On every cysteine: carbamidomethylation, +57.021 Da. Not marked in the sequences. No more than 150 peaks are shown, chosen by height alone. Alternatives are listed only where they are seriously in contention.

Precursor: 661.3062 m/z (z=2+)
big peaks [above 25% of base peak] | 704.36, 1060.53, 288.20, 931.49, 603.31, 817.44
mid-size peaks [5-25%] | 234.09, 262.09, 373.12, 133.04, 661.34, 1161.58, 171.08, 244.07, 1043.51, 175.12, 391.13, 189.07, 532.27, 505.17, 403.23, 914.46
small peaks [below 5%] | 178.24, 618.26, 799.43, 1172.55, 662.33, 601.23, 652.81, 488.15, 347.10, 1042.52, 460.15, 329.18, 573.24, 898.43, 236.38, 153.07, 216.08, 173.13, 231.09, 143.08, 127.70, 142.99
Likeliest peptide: CTENLTAEDLR
Confidence in the match: 0.99
PTMs: only the fixed ones; Elemental formula: C52H88N16O22S; Precursor error: -0.1 ppm; Bonds covered: 10 of 10; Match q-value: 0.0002; Protein: TAR DNA-binding protein 43 (LOC113498405, A0A7E5W0S8); Location: 182-192; Protein's organism: Trichoplusia ni; Measured neutral mass: 1320.598 Da; Residues whose order the peaks leave open: none
Ions assigned: 175.12 y1, 288.20 y2, 403.23 y3, 532.27 y4, 603.31 y5, 704.36 y6, 817.44 y7, 931.49 y8, 1060.53 y9, 1161.58 y10, 262.09 b2, 391.13 b3, 505.17 b4, 618.26 b5, 799.43 y7-H2O, 914.46 y8-NH3, 1042.52 y9-H2O, 1043.51 y9-NH3, 244.07 b2-H2O, 373.12 b3-H2O, 488.15 b4-NH3, 601.23 b5-NH3, 133.04 a1, 234.09 a2, 329.18 int NLT

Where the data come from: The study covers Spodoptera frugiperda and Trichoplusia ni. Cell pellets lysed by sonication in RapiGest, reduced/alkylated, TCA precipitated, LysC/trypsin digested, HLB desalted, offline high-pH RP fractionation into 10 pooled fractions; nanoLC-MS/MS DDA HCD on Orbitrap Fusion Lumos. Sample conditions: strain: High Five; material: cells; extract: tryptic peptides, high pH reversed-phase prefractionated; method: MaxQuant Andromeda peak list, HCD FTMS. The proteins were cleaved with trypsin. The peak lists were processed by MaxQuant, which moves fragments of known charge to their 1+ m/z.